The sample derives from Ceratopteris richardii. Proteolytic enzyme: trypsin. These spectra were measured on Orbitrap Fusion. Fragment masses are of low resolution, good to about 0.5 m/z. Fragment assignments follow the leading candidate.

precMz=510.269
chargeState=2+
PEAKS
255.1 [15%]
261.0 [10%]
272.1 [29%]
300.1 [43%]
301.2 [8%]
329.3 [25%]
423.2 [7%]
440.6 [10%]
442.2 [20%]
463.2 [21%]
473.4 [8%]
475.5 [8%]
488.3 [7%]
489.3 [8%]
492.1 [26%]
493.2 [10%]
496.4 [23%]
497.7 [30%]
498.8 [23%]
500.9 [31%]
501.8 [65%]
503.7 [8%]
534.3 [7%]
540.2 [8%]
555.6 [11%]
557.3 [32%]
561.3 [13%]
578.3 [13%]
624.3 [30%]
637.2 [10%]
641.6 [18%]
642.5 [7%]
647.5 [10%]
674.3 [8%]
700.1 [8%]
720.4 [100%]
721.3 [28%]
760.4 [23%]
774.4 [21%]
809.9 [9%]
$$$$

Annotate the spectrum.
329.3: y3 +PGR, 442.2: y4 +L, 557.3: y5 +D, 720.4: y6 +Y, 300.1: b2 +WL, 463.2: b3 +Y, 578.3: b4 +D, 540.2: y5-NH3, 674.3: b5-NH3, 272.1: a2, 760.4: a6, 500.9: parent-H2O^2+, 721.3: y6 iso1

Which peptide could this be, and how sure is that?
WLYDLPGR
Posterior probability: 0.99